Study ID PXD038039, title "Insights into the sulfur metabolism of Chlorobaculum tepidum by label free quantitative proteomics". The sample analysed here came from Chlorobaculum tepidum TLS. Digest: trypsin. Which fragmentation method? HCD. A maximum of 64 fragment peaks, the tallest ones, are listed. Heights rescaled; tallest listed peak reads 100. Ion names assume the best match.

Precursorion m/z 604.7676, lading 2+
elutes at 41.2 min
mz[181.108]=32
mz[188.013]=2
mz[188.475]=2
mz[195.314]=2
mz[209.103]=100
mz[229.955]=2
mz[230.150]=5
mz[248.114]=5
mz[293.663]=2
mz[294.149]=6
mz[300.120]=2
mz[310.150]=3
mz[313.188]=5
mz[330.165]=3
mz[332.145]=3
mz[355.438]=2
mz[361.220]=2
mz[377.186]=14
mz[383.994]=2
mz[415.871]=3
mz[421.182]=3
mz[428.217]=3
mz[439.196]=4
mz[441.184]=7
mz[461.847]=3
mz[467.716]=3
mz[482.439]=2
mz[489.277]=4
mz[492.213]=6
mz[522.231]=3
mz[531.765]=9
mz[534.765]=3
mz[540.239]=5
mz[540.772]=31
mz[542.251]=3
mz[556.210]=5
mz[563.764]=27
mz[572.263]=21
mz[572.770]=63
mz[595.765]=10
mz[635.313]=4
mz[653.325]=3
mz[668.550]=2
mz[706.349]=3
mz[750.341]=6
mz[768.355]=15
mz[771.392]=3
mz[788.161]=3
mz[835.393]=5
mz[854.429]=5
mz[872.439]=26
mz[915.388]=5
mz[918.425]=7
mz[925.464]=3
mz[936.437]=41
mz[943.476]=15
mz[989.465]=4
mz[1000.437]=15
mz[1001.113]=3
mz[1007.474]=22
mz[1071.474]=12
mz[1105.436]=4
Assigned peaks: y2 = 294.149, y3 = 441.184, y4 = 556.210, y8 = 1000.437, y9 = 1071.474, b2 = 209.103, b3 = 310.150, b4 = 439.196, b5 = 540.239, b6 = 653.325, b7 = 768.355, b8 = 915.388, y2-CH4SO = 230.150, y3-CH4SO = 377.186, y6-CH4SO = 706.349, y8-CH4SO = 936.437, y8-NH3^2 = 492.213, y9-CH4SO = 1007.474, b4-H2O = 421.182, b5-H2O = 522.231, b6-H2O = 635.313, b7-H2O = 750.341, a2 = 181.108, p-CH4SO^2 = 572.770, p-H2O^2 = 595.765, int(TLD) = 330.165, int(TET) = 332.145
Sequences that fit:
#1 HATETLDM(ox)M(ox)K	0.99
Mass error: -0.5 ppm
Matched intensity: 64%
Observed mass: 1207.521 Da